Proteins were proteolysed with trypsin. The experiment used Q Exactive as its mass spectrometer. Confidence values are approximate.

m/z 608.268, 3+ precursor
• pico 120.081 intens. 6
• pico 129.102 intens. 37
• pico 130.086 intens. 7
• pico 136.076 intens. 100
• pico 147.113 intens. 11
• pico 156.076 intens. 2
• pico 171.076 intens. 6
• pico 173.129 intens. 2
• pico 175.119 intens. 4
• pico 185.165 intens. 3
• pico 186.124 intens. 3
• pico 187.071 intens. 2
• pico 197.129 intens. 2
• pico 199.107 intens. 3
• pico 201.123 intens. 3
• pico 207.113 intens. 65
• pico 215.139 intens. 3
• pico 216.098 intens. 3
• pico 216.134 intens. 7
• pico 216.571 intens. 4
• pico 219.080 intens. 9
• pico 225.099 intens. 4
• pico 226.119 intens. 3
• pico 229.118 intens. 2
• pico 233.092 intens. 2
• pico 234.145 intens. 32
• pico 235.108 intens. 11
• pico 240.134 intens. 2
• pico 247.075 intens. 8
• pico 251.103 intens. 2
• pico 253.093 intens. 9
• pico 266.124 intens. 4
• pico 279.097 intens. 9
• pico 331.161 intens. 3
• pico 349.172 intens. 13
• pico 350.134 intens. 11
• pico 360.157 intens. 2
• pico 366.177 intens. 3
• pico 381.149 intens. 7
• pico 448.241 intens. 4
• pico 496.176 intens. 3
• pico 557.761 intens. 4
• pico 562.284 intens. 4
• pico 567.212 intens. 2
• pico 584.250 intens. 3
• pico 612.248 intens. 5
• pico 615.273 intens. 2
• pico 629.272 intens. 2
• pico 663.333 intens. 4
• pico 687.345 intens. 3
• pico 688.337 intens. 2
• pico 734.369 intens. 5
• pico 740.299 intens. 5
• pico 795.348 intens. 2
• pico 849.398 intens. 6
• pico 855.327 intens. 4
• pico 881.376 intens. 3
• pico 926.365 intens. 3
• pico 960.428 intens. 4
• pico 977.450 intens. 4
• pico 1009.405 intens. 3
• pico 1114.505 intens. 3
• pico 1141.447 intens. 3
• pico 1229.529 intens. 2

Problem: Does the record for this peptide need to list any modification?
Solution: No reportable modification.

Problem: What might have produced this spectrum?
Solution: AYDMIDHQDATNVDSK [0.99]

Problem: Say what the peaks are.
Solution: 129.102 [y1-H2O+], 130.086 [y1-NH3+], 136.076 [immonium Y], 147.113 [y1+], 187.071 [internal DA], 201.123 [internal ID-CO], 207.113 [a2+], 216.098 [internal TN], 216.134 [y2-H2O+], 219.080 [internal DM-CO], 225.099 [internal DH-CO], 229.118 [internal ID], 234.145 [y2+], 235.108 [b2+], 247.075 [internal DM], 251.103 [internal YD-CO], 253.093 [internal DH], 266.124 [internal HQ], 279.097 [internal YD], 331.161 [y3-H2O+], 349.172 [y3+], 350.134 [b3+], 360.157 [internal DMI], 366.177 [internal IDH], 381.149 [internal DHQ], 448.241 [y4+], 496.176 [internal DHQD], 557.761 [y10++], 562.284 [y5+], 615.273 [y11++], 663.333 [y6+], 734.369 [y7+], 849.398 [y8+], 960.428 [y9-NH3+], 977.450 [y9+], 1114.505 [y10+], 1229.529 [y11+]

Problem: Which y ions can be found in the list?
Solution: y1, y2, y3, y4, y5, y6, y7, y8, y9, y10 and y11.